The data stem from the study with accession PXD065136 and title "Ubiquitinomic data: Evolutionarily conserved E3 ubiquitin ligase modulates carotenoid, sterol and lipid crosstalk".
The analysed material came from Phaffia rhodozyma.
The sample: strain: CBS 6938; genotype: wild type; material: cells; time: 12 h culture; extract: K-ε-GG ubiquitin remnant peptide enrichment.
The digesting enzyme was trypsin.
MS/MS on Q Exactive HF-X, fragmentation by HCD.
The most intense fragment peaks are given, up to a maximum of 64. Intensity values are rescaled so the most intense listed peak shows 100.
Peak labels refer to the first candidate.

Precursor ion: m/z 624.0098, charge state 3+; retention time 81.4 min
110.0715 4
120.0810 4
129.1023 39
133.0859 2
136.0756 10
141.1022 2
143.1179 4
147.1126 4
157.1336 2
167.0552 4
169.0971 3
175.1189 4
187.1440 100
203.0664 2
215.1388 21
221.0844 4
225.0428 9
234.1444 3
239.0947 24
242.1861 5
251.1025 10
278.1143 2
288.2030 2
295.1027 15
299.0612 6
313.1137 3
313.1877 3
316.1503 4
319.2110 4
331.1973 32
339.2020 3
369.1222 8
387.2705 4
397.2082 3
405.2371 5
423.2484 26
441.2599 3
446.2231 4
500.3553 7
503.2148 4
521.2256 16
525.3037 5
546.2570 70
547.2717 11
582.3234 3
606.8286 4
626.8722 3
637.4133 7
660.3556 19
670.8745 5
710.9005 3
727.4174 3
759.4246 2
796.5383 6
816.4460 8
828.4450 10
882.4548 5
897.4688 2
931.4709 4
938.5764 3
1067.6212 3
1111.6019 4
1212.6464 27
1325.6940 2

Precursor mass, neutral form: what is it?
From (m/z − 1.00728) × 3 we get 1869.008 Da.

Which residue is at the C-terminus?
Lysine, symbol K.

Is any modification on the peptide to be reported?
Nope.

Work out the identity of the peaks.
187.1440: a2, 129.1023: y1-H2O, 331.1973: y3, 1212.6464: y12, 215.1388: b2, 660.3556: y6, 547.2717: y5, 828.4450: y16²⁺, 816.4460: y8, 242.1861: internal IK, 670.8745: y13²⁺, 931.4709: y9, 1111.6019: b11, 446.2231: y4, 147.1126: y1, 316.1503: internal LSD, 606.8286: y12²⁺, 727.4174: y14²⁺, 234.1444: y2, 397.2082: internal PALD, 313.1877: y3-H2O, 169.0971: internal PA, 141.1022: internal PA-CO, 203.0664: internal SD, 759.4246: y7

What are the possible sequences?
TLSDIKPALDGVLTDPSK
Chance of being right: 99%

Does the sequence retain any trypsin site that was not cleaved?
None.

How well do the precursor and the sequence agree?
From the calculated m/z, 624.0104, an error of -1.0 ppm follows.

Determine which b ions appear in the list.
b2 and b11.